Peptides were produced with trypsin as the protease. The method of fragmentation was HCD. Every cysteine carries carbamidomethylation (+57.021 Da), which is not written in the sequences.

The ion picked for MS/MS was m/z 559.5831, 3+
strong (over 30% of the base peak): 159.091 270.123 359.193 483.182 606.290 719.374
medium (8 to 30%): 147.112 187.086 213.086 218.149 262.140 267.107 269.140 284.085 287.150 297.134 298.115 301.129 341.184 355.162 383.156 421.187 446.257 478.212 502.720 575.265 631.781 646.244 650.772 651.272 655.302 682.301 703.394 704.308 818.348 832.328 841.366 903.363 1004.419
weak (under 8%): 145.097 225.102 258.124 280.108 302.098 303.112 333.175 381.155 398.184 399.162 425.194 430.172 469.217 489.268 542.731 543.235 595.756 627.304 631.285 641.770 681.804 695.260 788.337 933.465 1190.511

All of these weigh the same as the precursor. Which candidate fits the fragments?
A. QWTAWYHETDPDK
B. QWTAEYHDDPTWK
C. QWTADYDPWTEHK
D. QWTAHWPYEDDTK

A, which is QWTAWYHETDPDK. Matches among the b and y ions: 13 for A, 5 for B, 5 for C and 6 for D.

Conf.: high
Interpreted peaks:
  147.112 y1
  159.091 Imm-W
  213.086 internal DP
  258.124 internal AW
  262.140 y2
  267.107 internal HE
  287.150 a2
  297.134 b2-H2O
  298.115 b2-NH3
  301.129 internal YH
  341.184 y3-H2O
  359.193 y3
  398.184 b3-H2O
  399.162 b3-NH3
  421.187 y7^2+
  430.172 internal YHE
  469.217 b4-H2O
  478.212 b7-H2O^2+
  483.182 internal HETD
  502.720 y8^2+
  542.731 b8-H2O^2+
  543.235 b8-H2O^2+ iso1
  575.265 y5
  595.756 y9^2+
  631.285 y10^2+
  631.781 y10^2+ iso1
  650.772 b10-H2O^2+
  651.272 b10-NH3^2+
  655.302 b5-H2O
  681.804 y11^2+
  682.301 y11^2+ iso1
  704.308 y6
  841.366 y7
  1004.419 y8
  1190.511 y9
Probable second peptide in the scan: EGDVLCLDAK (2+), giving y2 218.149, b3 302.098, y3 333.175, y4 446.257, y5 606.290, y6 719.374, y8 933.465